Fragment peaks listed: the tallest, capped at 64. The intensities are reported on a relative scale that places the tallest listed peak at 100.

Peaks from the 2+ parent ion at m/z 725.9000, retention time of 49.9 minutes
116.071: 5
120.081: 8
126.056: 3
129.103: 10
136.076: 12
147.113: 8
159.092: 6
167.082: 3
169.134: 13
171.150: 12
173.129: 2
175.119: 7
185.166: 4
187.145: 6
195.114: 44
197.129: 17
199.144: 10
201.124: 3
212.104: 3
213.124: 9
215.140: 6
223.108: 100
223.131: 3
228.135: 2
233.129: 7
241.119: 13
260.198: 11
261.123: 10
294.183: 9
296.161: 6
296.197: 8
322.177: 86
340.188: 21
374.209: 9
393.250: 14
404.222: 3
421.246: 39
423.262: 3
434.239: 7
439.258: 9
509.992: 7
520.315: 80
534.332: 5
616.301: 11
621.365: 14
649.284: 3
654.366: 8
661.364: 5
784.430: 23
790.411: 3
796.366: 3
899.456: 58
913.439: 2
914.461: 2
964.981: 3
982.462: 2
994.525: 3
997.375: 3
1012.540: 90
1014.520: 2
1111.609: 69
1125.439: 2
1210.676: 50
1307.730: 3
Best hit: (ac)-TPVVIDYTPYLK
Confidence in the match: firm
Monoisotopic mass: 1449.7755 Da
Explained intensity: 81%
Protein's organism: Homo sapiens
Peak annotations:
| m/z | ion |
|---|---|
| 223.11 | b2-H2O |
| 1012.54 | y8 |
| 322.18 | b3-H2O |
| 520.32 | y4 |
| 1111.61 | y9 |
| 899.46 | y7 |
| 1210.68 | y10 |
| 421.25 | b4-H2O |
| 784.43 | y6 |
| 340.19 | b3 |
| 197.13 | PV internal |
| 621.37 | y5 |
| 169.13 | PV-CO internal |
| 241.12 | b2 |
| 171.15 | VV-CO internal |
| 136.08 | Y immonium |
| 260.20 | y2 |
| 199.14 | VV internal |
| 261.12 | PY internal |
| 129.10 | y1-H2O |
| 374.21 | PYL internal |
| 439.26 | b4 |
| 213.12 | a2 |
| 654.37 | y11^2 |
| 296.20 | PVV internal |
| 147.11 | y1 |
| 233.13 | PY-CO internal |
| 534.33 | b5-H2O |
| 116.07 | a1 |
| 423.26 | y3 |
| 1307.73 | y11 |
| 994.53 | y8-H2O |

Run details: The sample analysed here came from Homo sapiens. Digest: trypsin. Peptide fragmentation: HCD.